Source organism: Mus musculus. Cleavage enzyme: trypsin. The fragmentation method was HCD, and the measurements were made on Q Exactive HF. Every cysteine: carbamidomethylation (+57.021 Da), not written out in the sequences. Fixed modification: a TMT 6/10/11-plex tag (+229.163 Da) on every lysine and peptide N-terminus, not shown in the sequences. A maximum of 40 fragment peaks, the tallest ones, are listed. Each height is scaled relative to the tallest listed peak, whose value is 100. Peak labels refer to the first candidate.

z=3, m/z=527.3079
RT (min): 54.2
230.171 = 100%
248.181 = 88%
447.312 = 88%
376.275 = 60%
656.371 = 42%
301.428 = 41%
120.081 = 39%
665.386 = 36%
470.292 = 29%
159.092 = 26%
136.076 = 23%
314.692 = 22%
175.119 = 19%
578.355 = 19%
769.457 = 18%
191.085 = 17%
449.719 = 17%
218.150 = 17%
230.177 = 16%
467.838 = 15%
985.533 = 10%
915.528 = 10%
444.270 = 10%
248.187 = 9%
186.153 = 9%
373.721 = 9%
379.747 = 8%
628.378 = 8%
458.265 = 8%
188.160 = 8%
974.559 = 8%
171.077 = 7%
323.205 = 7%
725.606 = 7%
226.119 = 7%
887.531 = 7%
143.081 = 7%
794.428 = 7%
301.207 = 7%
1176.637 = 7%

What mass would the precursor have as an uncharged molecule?
(m/z − 1.00728) × 3 = 1578.902 Da.

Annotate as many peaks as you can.
- 159.092: imm(W)
- 230.171: tag ion
- 376.275: y1
- 447.312: y2
- 458.265: b5^2+
- 470.292: b2-NH3
- 578.355: y3
- 656.371: b3-NH3
- 665.386: y4
- 769.457: b4-NH3
- 794.428: y5
- 887.531: a5
- 915.528: b5
- 985.533: b6-NH3
- 1176.637: y8-H2O

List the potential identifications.
RTWLESMAK
Certainty: 0.99